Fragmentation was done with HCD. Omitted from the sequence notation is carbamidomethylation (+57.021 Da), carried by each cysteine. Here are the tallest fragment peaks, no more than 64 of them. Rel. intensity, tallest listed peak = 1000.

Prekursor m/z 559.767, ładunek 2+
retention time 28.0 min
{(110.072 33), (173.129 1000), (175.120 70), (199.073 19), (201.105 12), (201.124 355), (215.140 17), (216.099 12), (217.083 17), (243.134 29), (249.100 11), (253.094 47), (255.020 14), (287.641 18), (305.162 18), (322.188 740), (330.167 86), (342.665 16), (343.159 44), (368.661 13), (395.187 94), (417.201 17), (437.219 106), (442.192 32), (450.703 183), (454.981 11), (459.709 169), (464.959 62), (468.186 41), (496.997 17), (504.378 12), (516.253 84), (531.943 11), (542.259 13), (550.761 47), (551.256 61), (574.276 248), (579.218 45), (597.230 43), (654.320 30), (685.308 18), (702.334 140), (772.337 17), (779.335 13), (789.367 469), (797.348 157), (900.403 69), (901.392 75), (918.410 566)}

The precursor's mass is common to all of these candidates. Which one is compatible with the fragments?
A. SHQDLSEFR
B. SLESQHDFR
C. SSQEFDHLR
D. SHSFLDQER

B
The b and y ions that match come to 5 for A, 15 for B, 2 for C and 2 for D.

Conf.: secure
Marked peaks:
* 175.120 = y1
* 322.188 = y2
* 437.219 = y3
* 574.276 = y4
* 287.641 = y4++
* 702.334 = y5
* 789.367 = y6
* 395.187 = y6++
* 918.410 = y7
* 459.709 = y7++
* 516.253 = y8++
* 201.124 = b2
* 330.167 = b3
* 417.201 = b4
* 797.348 = b7
* 305.162 = y2-NH3
* 685.308 = y5-NH3
* 342.665 = y5-H2O++
* 343.159 = y5-NH3++
* 772.337 = y6-NH3
* 900.403 = y7-H2O
* 901.392 = y7-NH3
* 450.703 = y7-H2O++
* 779.335 = b7-H2O
* 173.129 = a2
* 550.761 = p-H2O++
* 551.256 = p-NH3++
* 199.073 = int(ES-H2O)
* 215.140 = int(LE-CO)
* 216.099 = int(SQ)
* 217.083 = int(ES)
* 243.134 = int(LE)
* 253.094 = int(HD)
* 468.186 = int(SQHD)
* 110.072 = imm H